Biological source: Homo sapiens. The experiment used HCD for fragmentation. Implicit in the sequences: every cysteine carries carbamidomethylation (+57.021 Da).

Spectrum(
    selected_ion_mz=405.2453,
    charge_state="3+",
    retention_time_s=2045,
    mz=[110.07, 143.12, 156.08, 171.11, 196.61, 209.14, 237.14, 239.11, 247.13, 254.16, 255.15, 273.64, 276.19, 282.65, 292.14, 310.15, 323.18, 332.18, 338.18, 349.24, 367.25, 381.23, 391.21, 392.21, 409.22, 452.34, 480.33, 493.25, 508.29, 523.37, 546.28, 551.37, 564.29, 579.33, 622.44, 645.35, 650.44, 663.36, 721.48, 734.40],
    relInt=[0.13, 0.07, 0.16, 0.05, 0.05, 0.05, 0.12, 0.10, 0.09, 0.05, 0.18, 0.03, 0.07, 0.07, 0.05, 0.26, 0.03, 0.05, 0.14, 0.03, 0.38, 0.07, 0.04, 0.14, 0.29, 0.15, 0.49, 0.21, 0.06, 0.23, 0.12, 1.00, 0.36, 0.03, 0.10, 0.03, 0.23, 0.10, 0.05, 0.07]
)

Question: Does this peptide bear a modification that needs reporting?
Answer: Negative.

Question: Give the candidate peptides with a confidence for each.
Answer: RPLLAVATHVH (99%)

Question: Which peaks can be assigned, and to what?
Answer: immonium H at 110.07, internal-AV-CO at 143.12, y1 at 156.08, internal-AV at 171.11, y3²⁺ at 196.61, b2-NH3 at 237.14, internal-TH at 239.11, y4²⁺ at 247.13, b2 at 254.16, y2 at 255.15, y5-H2O²⁺ at 273.64, b5²⁺ at 276.19, y5²⁺ at 282.65, internal-ATH-H2O at 292.14, internal-ATH at 310.15, y6-H2O²⁺ at 323.18, y6²⁺ at 332.18, internal-THV at 338.18, b3-H2O at 349.24, b3 at 367.25, y3 at 392.21, internal-VATH at 409.22, a4 at 452.34, b4 at 480.33, y4 at 493.25, a5 at 523.37, y5-H2O at 546.28, b5 at 551.37, y5 at 564.29, a6 at 622.44, y6-H2O at 645.35, b6 at 650.44, y6 at 663.36, b7 at 721.48, y7 at 734.40

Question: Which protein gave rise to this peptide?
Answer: Acyl-coenzyme A thioesterase MBLAC2 (MBLAC2, Q68D91), residues 75 to 85.

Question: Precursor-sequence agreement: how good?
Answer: Using the theoretical m/z of 405.2437, one obtains an error of +4.1 ppm.

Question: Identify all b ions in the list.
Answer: b2, b3, b4, b5, b6 and b7.

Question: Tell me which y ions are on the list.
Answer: y1, y2, y3, y4, y5, y6 and y7.